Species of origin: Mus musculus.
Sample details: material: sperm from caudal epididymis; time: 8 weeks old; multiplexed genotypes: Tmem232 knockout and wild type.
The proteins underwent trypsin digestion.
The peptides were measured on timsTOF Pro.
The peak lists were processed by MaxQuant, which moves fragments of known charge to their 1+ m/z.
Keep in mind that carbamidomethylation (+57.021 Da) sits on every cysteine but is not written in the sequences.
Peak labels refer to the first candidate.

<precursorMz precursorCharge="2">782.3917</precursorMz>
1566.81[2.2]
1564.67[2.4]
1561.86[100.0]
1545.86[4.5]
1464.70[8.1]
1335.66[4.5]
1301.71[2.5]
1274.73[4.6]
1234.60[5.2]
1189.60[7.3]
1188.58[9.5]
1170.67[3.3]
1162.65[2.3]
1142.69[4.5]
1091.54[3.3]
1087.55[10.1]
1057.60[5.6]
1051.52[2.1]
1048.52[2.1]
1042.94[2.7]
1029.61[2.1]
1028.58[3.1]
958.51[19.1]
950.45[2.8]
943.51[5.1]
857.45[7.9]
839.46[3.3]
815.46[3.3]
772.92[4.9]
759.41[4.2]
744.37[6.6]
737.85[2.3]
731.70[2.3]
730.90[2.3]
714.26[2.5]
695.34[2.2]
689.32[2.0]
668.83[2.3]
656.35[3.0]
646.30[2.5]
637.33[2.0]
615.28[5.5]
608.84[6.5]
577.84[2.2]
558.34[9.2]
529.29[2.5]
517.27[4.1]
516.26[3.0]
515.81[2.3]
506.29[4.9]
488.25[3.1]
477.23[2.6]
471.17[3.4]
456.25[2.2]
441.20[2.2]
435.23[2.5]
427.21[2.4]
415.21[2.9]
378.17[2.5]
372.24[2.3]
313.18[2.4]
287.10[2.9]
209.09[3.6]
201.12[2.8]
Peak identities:
201.12 → a2
415.21 → y3
477.23 → b4
516.26 → y4
689.32 → b6-18
744.37 → y6
857.45 → y7
958.51 → y8
1048.52 → b9
1087.55 → y9
1188.58 → y10
1335.66 → y11
1464.70 → y12
Peptide call: VEFTETLDITHMK, probability 0.99
Modified residues: none
Molecular formula: C69H110N16O23S
Theoretical neutral mass: 1562.7650 Da
Precursor mass error: +2.4 ppm
Matched intensity: 23%
Cleavages seen: 9 of 12
Residues the ladder does not order: D8-I9, H11-K13